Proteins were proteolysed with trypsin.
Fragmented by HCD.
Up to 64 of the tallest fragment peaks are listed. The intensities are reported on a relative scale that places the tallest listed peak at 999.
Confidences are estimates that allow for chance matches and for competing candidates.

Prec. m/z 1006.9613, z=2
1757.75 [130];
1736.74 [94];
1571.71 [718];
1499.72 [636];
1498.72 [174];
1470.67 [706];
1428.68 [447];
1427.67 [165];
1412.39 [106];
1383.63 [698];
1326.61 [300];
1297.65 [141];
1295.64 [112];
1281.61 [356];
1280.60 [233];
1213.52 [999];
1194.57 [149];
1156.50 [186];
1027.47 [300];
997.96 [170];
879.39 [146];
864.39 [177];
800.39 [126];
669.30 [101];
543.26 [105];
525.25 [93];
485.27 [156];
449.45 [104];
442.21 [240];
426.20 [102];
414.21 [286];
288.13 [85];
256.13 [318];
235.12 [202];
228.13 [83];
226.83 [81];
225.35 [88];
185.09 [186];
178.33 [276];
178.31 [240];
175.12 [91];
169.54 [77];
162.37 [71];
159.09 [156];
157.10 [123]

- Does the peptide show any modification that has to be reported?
  Affirmative: N-ethylmaleimide on C15.

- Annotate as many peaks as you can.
  175.12,y_1 +R
864.39,y_7
1027.47,y_8 +Y
1156.50,y_9 +E
1213.52,y_10 +G
1326.61,y_11 +L
1383.63,y_12 +G
1470.67,y_13 +S
1571.71,y_14 +T
879.39,y_15++ +W
185.09,b_2 +SP
256.13,b_3 +A
442.21,b_4 +W
543.26,b_5 +T
800.39,b_8 +SGL
525.25,b_5-H2O
669.30,b_7-H2O
157.10,a_2
228.13,a_3
414.21,a_4
997.96,parent-H2O++
288.13,int. WT
159.09,Imm-W

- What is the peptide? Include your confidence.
  SPAWTSGLGEYGSAC[+125.0477]FVR (confidence 99%)

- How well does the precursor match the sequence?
  The deviation from the calculated m/z of 1006.9622 is -0.9 ppm.

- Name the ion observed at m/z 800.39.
  It is b_8 at m/z 800.39: the first 8 residues (SPAWTSGL), charge 1+.

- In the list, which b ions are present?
  b2, b3, b4, b5 and b8.